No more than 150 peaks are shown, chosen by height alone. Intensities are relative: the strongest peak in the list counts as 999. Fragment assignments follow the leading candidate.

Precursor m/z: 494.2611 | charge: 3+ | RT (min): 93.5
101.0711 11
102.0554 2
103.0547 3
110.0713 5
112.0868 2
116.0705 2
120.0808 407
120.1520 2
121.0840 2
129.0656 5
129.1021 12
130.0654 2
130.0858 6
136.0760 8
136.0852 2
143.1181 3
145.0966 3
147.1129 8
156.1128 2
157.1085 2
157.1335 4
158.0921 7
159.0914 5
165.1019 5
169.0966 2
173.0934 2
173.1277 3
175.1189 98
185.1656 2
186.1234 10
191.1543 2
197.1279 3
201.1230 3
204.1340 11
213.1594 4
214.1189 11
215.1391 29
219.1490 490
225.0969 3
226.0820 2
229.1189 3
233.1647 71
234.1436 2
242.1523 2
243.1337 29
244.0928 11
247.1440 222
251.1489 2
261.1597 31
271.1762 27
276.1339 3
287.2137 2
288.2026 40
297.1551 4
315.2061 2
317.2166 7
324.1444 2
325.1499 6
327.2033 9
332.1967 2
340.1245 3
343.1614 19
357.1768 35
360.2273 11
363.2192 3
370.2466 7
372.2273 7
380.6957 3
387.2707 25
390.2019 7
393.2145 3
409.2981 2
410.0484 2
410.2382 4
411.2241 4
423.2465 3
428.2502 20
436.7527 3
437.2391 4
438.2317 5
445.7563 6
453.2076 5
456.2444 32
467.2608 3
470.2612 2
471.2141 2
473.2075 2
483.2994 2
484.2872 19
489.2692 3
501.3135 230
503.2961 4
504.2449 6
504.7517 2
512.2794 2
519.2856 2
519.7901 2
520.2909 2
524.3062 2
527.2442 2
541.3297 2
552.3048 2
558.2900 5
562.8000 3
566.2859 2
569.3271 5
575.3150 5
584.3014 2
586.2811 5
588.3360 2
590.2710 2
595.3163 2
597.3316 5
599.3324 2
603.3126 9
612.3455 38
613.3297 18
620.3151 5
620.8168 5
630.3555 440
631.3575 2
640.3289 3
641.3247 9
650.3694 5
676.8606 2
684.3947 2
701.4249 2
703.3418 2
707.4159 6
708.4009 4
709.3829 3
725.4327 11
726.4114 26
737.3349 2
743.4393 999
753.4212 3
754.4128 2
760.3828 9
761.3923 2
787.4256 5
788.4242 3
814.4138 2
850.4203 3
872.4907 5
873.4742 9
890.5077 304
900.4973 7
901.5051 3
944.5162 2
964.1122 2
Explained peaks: {"147.1129": "y1", "204.1340": "y2", "317.2166": "y3", "503.2961": "y4", "650.3694": "y5", "787.4256": "y6", "900.4973": "y7", "519.2856": "y8^2", "562.8000": "y9^2", "620.3151": "y10^2", "676.8606": "y11^2", "129.0656": "b2", "242.1523": "b3", "357.1768": "b4", "129.1021": "y1-18", "130.0858": "y1-17", "186.1234": "y2-18", "101.0711": "a2", "110.0713": "imm H", "120.0808": "imm F", "159.0914": "imm W", "121.0840": "imm F isotope", "519.7901": "y8^2 isotope", "520.2909": "y8^2 2nd isotope", "620.8168": "y10^2 isotope", "788.4242": "y6 isotope", "901.5051": "y7 isotope"}
Interpretation: GALDSHIHFWLGK (60%)

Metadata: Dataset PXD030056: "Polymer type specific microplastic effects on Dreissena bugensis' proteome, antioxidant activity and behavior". In terms of species, the sample is from Dreissena rostriformis bugensis. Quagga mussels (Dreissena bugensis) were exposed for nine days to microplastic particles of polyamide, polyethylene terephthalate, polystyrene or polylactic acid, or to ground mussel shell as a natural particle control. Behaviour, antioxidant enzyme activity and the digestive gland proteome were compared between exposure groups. Conditions of this sample: material: digestive gland. Proteins were digested with trypsin. Which instrument? Q Exactive HF-X.